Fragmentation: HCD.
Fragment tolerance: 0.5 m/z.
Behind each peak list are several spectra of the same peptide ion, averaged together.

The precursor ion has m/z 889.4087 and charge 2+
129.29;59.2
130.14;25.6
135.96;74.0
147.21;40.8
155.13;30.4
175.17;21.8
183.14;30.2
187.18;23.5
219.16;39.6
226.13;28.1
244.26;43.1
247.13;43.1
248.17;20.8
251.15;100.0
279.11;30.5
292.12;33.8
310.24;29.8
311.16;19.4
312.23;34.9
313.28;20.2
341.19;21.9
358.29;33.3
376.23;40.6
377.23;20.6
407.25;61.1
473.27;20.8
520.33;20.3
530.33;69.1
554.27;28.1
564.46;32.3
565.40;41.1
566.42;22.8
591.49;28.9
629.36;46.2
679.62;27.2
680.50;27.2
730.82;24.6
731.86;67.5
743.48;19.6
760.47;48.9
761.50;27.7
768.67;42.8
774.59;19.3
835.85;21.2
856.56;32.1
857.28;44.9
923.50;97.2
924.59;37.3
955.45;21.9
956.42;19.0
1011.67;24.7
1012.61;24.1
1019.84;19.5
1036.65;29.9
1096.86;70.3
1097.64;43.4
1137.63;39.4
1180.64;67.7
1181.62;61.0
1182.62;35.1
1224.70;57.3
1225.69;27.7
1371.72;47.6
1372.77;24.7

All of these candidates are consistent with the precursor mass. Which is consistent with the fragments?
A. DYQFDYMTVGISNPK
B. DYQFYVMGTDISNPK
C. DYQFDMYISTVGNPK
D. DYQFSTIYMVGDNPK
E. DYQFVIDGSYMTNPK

D, i.e. DYQFSTIYMVGDNPK. Series b and y, matched ions: 9 for A, 9 for B, 8 for C, 15 for D and 9 for E.

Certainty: 0.99
Assignments: 135.96: immonium Y, 147.21: y1, 244.26: y2, 251.15: a2, 279.11: b2, 341.19: y3-NH3, 358.29: y3, 407.25: b3, 473.27: y4, 530.33: y5, 554.27: b4, 629.36: y6, 743.48: y7-NH3, 760.47: y7, 761.50: y7 13C, 923.50: y8, 924.59: y8 13C, 1036.65: y9, 1137.63: y10, 1224.70: y11, 1225.69: y11 13C, 1371.72: y12, 1372.77: y12 13C